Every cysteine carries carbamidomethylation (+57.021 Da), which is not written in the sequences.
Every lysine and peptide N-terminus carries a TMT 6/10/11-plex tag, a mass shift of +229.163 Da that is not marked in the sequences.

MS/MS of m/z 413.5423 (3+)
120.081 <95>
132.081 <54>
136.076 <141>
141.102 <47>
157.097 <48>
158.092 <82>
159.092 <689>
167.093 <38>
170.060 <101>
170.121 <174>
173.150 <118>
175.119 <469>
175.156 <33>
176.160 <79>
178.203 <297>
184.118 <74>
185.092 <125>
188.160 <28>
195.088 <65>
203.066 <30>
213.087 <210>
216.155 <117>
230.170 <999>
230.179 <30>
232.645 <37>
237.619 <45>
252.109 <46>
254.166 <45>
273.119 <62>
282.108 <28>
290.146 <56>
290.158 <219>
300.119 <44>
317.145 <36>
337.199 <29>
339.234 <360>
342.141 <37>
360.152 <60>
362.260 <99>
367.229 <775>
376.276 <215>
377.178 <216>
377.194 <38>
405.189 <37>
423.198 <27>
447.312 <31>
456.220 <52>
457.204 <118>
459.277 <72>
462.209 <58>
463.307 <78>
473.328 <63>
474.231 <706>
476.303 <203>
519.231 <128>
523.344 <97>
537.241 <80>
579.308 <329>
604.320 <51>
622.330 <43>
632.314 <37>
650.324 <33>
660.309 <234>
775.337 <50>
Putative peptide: HPDWPSDR
Probability correct: 0.99
Modified residues: only the fixed ones; Molecular formula: C52[13C]4H80N15[15N]O16; Mass error: +0.6 ppm; Explained intensity: 67%; Bond coverage: 7 of 7; From protein: Hyaluronidase-2 (Hyal2, O35632); Position in protein: 163-170; Observed mass: 1237.605 Da
Interpreted peaks: 157.10 -> int PS-CO | 158.09 -> y1-NH3 | 159.09 -> immonium W | 175.12 -> y1 | 184.12 -> b1++ | 185.09 -> int PS | 203.07 -> int SD | 213.09 -> int PD | 230.17 -> cleaved tag | 232.65 -> b2++ | 237.62 -> y4++ | 273.12 -> y2-NH3 | 282.11 -> int PSD-H2O | 290.15 -> y2 | 290.16 -> b3++ | 300.12 -> int PSD | 339.23 -> a1 | 360.15 -> y3-NH3 | 367.23 -> b1 | 377.18 -> y3 | 456.22 -> y4-H2O | 457.20 -> y4-NH3 | 474.23 -> y4 | 579.31 -> b3 | 660.31 -> y5 | 775.34 -> y6

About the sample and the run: Sample organism: Mus musculus. Experimental condition: run type: fraction series; material: liver; genotype: Hlcs floxed; time: 24 h fasted; tmt mix: eGFP-injected control and iCre-injected Hlcs liver knockout; fraction: 21. The peptides come from proteins digested with trypsin. Acquired on Orbitrap Fusion Lumos with HCD.